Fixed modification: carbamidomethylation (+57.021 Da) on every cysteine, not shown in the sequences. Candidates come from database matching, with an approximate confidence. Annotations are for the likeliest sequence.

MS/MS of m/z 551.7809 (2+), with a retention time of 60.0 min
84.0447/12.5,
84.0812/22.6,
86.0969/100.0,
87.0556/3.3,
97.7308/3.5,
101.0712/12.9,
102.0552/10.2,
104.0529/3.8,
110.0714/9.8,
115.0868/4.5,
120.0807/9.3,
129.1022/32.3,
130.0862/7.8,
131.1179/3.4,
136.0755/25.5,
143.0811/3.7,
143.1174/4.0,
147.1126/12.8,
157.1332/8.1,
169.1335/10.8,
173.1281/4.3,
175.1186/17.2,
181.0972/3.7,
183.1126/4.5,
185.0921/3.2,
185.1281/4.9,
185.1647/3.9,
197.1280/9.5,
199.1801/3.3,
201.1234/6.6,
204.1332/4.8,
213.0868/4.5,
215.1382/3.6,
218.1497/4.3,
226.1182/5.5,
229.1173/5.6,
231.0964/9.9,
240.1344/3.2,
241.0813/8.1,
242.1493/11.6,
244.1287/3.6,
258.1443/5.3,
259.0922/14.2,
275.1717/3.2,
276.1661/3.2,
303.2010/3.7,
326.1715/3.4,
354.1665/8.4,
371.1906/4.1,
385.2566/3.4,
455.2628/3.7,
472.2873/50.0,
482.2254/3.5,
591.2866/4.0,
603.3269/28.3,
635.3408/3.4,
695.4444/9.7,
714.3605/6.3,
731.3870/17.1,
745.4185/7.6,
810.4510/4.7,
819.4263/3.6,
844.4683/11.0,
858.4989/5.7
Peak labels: 84.04 = immonium E-H2O | 86.10 = immonium L/I | 101.07 = immonium Q | 102.06 = a_1 | 104.05 = immonium M | 169.13 = internal PV-CO | 173.13 = internal VT-CO | 175.12 = y_1 | 183.11 = internal VT-H2O | 197.13 = internal PV | 201.12 = internal VT | 231.10 = a_2 | 241.08 = b_2-H2O | 242.15 = internal LQ | 259.09 = b_2 | 276.17 = y_2 | 354.17 = b_3-H2O | 371.19 = internal ELQ | 455.26 = y_4-NH3 | 472.29 = y_4 | 482.23 = b_4-H2O | 603.33 = y_5 | 714.36 = y_6-NH3 | 731.39 = y_6 | 844.47 = y_7
Sequences that fit:
  EELQMPVTR (99%)
Modified residues: none; Elemental formula: C46H79N13O16S; Calculated mass: 1101.5488 Da; Bonds covered: 6 of 8; Protein match: Katanin p60 ATPase-containing subunit A-like 1 (Katnal1, Q8K0T4); Protein's organism: Mus musculus; Precursor neutral mass: 1101.547 Da

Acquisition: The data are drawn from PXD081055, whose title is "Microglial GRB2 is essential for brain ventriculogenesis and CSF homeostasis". The analysed material came from Mus musculus. Sample conditions: material: whole brain; genotype: microglia-specific Grb2 knockout (Cx3cr1-Cre Grb2 fl/fl); health: hydrocephalus. Cleavage enzyme: trypsin. Fragmentation was carried out by HCD, with Q Exactive Plus as the instrument.